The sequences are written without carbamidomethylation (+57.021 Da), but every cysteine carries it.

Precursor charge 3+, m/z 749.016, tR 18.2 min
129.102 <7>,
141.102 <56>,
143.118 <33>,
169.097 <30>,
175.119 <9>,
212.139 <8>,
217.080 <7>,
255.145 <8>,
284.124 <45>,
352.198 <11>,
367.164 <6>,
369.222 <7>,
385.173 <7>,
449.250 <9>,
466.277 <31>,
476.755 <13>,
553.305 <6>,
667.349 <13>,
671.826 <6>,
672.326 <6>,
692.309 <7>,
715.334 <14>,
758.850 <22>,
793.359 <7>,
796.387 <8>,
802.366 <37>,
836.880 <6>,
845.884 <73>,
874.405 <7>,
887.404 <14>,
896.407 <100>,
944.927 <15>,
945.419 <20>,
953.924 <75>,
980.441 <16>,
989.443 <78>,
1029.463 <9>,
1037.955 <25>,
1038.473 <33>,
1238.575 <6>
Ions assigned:
y17++: 896.407
y19++: 989.443
y18++: 953.924
y16++: 845.884
internal-PA-CO: 141.102
internal-PAD: 284.124
y15++: 802.366
a2: 143.118
y4: 466.277
internal-PA: 169.097
y20++: 1037.955
y14++: 758.850
y18-NH3++: 945.419
y19-H2O++: 980.441
y18-H2O++: 944.927
y17-H2O++: 887.404
y13++: 715.334
y8++: 476.755
y6: 667.349
y3-NH3: 352.198
y4-NH3: 449.250
y1: 175.119
y20-NH3++: 1029.463
y7: 796.387
y2-NH3: 255.145
internal-DT: 217.080
y20+++: 692.309
y3: 369.222
y15-H2O++: 793.359
internal-PADT: 385.173
y12++ M+1: 672.326
y5: 553.305
y12++: 671.826
y11-NH3: 1238.575
y16-H2O++: 836.880
Likeliest peptide: GLPADTSSSSSSSERENSPPPR, probability 99%
Mods: none
Elemental formula: C89H145N29O39
Monoisotopic mass: 2244.0254 Da
Cleavages seen: 16 of 21
Residues whose order the peaks leave open: G1-L2, S11-E14

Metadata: Sample conditions: run type: standard. Ions fragmented via HCD. The peptides are synthetic standards.